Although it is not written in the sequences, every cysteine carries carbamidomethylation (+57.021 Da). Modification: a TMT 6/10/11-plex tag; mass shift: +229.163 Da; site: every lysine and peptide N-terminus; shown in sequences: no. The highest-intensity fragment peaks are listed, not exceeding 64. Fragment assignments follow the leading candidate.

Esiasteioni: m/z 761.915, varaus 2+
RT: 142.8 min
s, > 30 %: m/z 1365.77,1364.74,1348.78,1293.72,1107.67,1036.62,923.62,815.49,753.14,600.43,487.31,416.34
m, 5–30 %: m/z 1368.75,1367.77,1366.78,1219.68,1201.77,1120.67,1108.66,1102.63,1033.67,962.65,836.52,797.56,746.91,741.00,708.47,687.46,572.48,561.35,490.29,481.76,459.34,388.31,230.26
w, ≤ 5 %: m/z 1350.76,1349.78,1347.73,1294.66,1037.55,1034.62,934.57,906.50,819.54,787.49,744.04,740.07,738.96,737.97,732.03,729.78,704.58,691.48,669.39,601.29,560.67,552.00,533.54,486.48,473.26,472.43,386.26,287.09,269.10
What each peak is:
* 490.29 = y4
* 561.35 = y5 +A
* 708.47 = y6 +F
* 836.52 = y7 +Q
* 923.62 = y8 +S
* 1036.62 = y9 +I
* 1107.67 = y10 +A
* 416.34 = b1 +W
* 487.31 = b2 +A
* 600.43 = b3 +I
* 687.46 = b4 +S
* 815.49 = b5 +Q
* 962.65 = b6 +F
* 1033.67 = b7 +A
* 1120.67 = b8 +S
* 1219.68 = b9 +V
* 1348.78 = b10 +E
* 386.26 = y3-NH3
* 472.43 = y4-H2O
* 473.26 = y4-NH3
* 691.48 = y6-NH3
* 819.54 = y7-NH3
* 906.50 = y8-NH3
* 669.39 = b4-H2O
* 797.56 = b5-H2O
* 1102.63 = b8-H2O
* 1201.77 = b9-H2O
* 388.31 = a1
* 459.34 = a2
* 572.48 = a3
* 787.49 = a5
* 934.57 = a6
* 753.14 = prec-H2O++
* 601.29 = b3 iso1
* 1034.62 = b7 iso1
* 1037.55 = y9 iso1
* 1108.66 = y10 iso1
* 1349.78 = b10 iso1
Interpretation: WAISQFASVER (prob. 0.99)
Calculated mass: 1521.8143 Da
Explained intensity: 73%
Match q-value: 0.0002
Source protein: Ubiquitin carboxyl-terminal hydrolase 1 (USP1, O94782)
Position in protein: 487-497
Organism: Homo sapiens
Precursor neutral mass: 1521.815 Da

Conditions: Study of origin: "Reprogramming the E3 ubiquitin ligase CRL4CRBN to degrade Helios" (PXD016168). Species sampled: Homo sapiens. Recorded for this sample: run type: fraction series; strain: Jurkat; material: cells; health: T-cell acute lymphoblastic leukemia cell line; time: 4 hours; tmt channels: vehicle (DMSO) x3, ALV1 1 µM, ALV2 1 µM; fraction: 24. Digestion of the proteins employed trypsin. Mass spectrometer: Orbitrap Fusion Lumos. Fragmentation method: CID. Expect fragment mass errors of up to 0.5 m/z.